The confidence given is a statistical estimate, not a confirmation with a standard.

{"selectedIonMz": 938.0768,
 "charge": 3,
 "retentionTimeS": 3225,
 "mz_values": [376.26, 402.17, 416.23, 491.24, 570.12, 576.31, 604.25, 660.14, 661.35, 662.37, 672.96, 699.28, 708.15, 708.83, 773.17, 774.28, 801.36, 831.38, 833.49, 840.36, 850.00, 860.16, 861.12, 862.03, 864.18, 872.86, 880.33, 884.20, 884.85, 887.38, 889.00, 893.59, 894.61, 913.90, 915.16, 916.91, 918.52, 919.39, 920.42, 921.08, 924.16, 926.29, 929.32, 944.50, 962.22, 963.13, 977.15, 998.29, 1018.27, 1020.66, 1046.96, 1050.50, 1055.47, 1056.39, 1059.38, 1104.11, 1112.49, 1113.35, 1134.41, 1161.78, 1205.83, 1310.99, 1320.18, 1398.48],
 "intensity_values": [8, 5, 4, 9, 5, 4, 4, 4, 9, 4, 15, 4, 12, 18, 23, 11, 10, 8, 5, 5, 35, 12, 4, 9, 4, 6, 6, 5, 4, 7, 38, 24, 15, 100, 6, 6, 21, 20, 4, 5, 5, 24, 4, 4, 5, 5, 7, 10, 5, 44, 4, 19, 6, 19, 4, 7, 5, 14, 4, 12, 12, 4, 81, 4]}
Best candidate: [Acetyl]-ASNSWNASSS[Phospho]PGEAREDGPEGLDK[TMT6plex], toss-up; alternatively [Acetyl]-ASNSWNASS[Phospho]SPGEAREDGPEGLDK[TMT6plex], toss-up
Species: Homo sapiens
Labelled peaks for the leading candidate: y1 at 376.26; b4 at 402.17; y2 at 491.24; b5-H2O at 570.12; y3 at 604.25; y4 at 661.35; y4 M+1 at 662.37; y10++ at 672.96; y11++ at 708.15; b7 at 773.17; b7 M+1 at 774.28; y13++ at 801.36; y14++ at 850.00; b8 at 860.16; b8 M+1 at 861.12; y6 at 887.38; b9-H2O at 929.32; y7 at 944.50; y16++ at 977.15; y17++ at 1020.66; y18++ or b21-H3PO4++ at 1056.39; y8 at 1059.38; b22-H3PO4++ at 1112.49; b11-H3PO4 or y19++ at 1113.35; b22++ at 1161.78; y20++ at 1205.83

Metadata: Sample source (organism): Homo sapiens. Recorded for this sample: strain: HEK293T; material: cells; extract: phosphopeptide enrichment (Fe-NTA); fraction: 2. The peptides result from digestion with trypsin. Acquisition details: instrument Orbitrap Fusion Lumos, fragmentation CID. Fragment m/z values are accurate only to about 0.5.